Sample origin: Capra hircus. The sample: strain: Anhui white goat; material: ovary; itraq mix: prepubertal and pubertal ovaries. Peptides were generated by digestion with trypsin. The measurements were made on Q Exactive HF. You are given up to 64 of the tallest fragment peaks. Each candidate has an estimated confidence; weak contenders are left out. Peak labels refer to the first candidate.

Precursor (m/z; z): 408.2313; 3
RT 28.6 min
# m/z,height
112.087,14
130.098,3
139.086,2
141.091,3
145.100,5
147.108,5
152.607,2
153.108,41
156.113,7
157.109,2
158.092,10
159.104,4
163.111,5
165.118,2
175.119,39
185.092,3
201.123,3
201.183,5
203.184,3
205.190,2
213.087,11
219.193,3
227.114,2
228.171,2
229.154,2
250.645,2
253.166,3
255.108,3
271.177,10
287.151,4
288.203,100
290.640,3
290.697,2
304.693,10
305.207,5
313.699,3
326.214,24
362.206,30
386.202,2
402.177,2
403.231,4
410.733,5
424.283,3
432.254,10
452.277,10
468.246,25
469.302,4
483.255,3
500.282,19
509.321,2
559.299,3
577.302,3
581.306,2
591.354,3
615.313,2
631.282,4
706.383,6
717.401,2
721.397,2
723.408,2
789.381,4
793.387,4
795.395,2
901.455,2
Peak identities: 175.12 -> y1; 288.20 -> y2; 403.23 -> y3; 500.28 -> y4; 250.65 -> y4 2+; 615.31 -> y5; 386.20 -> y6 2+; 452.28 -> b1; 304.69 -> b2 2+; 723.41 -> b3; 362.21 -> b3 2+; 410.73 -> b4 2+; 468.25 -> b5 2+; 157.11 -> y1-H2O; 158.09 -> y1-NH3; 271.18 -> y2-NH3; 483.26 -> y4-NH3; 591.35 -> b2-NH3; 706.38 -> b3-NH3; 424.28 -> a1; 185.09 -> int(DP-CO); 213.09 -> int(DP); 112.09 -> Imm-R-NH3
Top hit: [iTRAQ8plex]-FRDPDLR
Reliability: firm
Chemical formula: C47[13C]7H87N16[15N]O15; Calculated mass: 1221.6773 Da; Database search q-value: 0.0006; Residues whose order the peaks leave open: none